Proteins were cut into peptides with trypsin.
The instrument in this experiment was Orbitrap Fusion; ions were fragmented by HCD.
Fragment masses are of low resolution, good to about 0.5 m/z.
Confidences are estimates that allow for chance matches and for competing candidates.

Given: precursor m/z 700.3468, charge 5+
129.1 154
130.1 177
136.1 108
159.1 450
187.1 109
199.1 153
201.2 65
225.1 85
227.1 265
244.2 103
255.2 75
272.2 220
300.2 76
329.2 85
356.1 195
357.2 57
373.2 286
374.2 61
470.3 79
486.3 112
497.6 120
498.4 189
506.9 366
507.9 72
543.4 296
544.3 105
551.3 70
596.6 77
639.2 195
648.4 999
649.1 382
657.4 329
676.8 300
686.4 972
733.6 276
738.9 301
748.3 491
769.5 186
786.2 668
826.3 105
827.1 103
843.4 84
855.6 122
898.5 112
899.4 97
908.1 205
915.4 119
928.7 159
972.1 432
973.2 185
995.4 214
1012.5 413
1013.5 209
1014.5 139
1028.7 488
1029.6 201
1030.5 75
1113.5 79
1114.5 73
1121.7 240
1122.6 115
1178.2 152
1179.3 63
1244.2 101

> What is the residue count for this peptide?
It contains 29 residues.

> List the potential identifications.
HSEYNPSSTERLHLYQIWIMPEENGITPR (confidence 99%)

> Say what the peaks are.
y2 +PR: 272.2
y3 +T: 373.2
y3++: 187.1
y4 +I: 486.3
y5 +G: 543.4
y6 +N: 657.4
y6++: 329.2
y8 +EE: 915.4
y9 +P: 1012.5
y9++: 506.9
b2 +HS: 225.1
b14++: 826.3
b14+++: 551.3
b15++ +Y: 908.1
b16++ +Q: 972.1
b16+++: 648.4
b17++ +I: 1028.7
b17+++: 686.4
b18++ +W: 1121.7
b18+++: 748.3
b19++ +I: 1178.2
y2-NH3: 255.2
y8-NH3: 898.5
y9-NH3: 995.4
b19+++ or y7: 786.2
Imm-Y: 136.1
Imm-W: 159.1
y3 iso1: 374.2
y5 iso1: 544.3
y9 iso1: 1013.5

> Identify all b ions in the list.
b2, b14, b15, b16, b17, b18 and b19.

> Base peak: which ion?
The peak at m/z 648.4 is the ion b16+++, which here means the first 16 residues (HSEYNPSSTERLHLYQ), charge 3+.